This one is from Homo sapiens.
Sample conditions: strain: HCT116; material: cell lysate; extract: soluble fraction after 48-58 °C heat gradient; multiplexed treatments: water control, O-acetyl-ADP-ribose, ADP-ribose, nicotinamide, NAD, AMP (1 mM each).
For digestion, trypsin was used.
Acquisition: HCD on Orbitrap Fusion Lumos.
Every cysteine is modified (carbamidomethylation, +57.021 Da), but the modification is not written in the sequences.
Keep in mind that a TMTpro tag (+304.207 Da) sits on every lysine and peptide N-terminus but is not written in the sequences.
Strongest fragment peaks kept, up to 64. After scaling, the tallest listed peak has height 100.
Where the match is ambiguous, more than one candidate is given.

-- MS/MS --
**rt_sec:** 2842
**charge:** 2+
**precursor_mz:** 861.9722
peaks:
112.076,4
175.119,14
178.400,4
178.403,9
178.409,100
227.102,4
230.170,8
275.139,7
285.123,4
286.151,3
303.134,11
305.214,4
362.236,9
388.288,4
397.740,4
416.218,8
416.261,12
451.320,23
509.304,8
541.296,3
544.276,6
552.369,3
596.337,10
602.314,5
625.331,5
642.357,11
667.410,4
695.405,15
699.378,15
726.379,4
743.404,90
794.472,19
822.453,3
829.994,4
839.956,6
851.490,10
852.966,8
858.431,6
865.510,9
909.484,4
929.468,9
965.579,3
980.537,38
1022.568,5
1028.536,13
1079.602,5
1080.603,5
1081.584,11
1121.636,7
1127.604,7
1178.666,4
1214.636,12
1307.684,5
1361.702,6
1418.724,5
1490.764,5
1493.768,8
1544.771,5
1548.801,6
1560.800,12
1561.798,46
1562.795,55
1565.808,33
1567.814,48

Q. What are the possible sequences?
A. {"GFSVVADTPELQR": 0.99}

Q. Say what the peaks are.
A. 743.404 (y6+) | 980.537 (b7+) | 794.472 (b5+) | 695.405 (b4+) | 175.119 (y1+) | 1028.536 (y9+) | 1214.636 (y11+) | 416.261 (y3+) | 642.357 (y5+) | 1081.584 (b8+) | 596.337 (b3+) | 362.236 (b1+) | 929.468 (y8+) | 865.510 (b6+) | 852.966 (p-H2O++) | 509.304 (b2+) | 1127.604 (y10+) | 858.431 (y7+) | 1361.702 (y12+) | 625.331 (y5-NH3+) | 1307.684 (b10+) | 305.214 (whole tag) | 726.379 (y6-NH3+) | 667.410 (a4+) | 286.151 (y2-NH3+)

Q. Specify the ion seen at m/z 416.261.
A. The m/z 416.261 peak is y3+, meaning the last 3 residues (LQR), charge 1+.

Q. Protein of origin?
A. LIM and SH3 domain protein 1 (LASP1, Q14847), residues 97 to 109.

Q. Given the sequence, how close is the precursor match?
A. The calculated m/z is 861.9709, so the error is +1.5 ppm.

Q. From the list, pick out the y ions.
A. y1, y3, y5, y6, y7, y8, y9, y10, y11 and y12.